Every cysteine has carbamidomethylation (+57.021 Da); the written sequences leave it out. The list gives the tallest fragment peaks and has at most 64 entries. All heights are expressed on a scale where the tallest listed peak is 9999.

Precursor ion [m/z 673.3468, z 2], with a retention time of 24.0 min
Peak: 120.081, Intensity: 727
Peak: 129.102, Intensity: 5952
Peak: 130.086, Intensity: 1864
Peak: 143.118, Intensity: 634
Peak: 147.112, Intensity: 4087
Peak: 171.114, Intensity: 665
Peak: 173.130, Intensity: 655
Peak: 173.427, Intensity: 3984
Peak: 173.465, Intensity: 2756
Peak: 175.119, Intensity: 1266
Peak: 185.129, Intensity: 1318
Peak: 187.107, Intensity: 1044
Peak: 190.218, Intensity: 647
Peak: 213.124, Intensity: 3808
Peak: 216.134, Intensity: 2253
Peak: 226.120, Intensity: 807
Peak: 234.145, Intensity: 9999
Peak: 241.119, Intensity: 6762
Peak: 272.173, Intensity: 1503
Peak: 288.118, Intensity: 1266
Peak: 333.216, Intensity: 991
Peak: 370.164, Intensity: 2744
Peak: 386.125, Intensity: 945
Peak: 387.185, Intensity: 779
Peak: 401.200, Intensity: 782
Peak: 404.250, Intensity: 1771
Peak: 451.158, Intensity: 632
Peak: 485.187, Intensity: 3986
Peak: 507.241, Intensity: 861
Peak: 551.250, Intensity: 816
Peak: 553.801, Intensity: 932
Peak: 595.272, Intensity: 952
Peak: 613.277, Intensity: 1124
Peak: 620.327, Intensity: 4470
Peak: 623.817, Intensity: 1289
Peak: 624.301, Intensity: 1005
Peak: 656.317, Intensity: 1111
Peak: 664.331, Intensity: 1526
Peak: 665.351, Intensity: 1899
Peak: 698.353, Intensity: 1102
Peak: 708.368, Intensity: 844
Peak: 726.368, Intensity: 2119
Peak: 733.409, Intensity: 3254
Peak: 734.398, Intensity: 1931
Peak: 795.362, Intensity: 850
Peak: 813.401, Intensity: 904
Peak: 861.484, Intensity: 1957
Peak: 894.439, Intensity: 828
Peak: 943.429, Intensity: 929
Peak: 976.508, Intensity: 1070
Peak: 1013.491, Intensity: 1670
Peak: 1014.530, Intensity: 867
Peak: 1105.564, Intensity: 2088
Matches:
  [Delta:H(2)C(2)]-VDEDKISEAVSK (90%)
Modified residues: an acetaldehyde adduct on the N-terminus
Theoretical neutral mass: 1344.6773 Da
Intensity explained: 68%
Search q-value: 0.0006
Residues the ladder does not order: V1-D2
Annotated peaks: 234.145 y2; 241.119 b2; 129.102 y1-H2O; 620.327 y6; 147.112 y1; 485.187 b4; 213.124 a2; 733.409 y7; 370.164 b3; 216.134 y2-H2O; 726.368 b6; 1105.564 y10; 130.086 y1-NH3; 404.250 y4; 1013.491 b9; 664.331 parent-H2O^2; 288.118 internal-SEA; 613.277 b5; 187.107 internal-VS; 333.216 y3; 595.272 b5-H2O; 813.401 b7; 507.241 b9^2; 708.368 b6-H2O; 387.185 internal-SEAV; 171.114 internal-AV; 143.118 internal-AV-CO

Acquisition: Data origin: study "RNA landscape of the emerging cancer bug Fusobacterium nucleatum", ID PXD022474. The biological material was derived from Fusobacterium nucleatum subsp. nucleatum ATCC 23726. Recorded for this sample: strain: ATCC 23726. For digestion, trypsin was used. Instrument and fragmentation method: Orbitrap Fusion, HCD.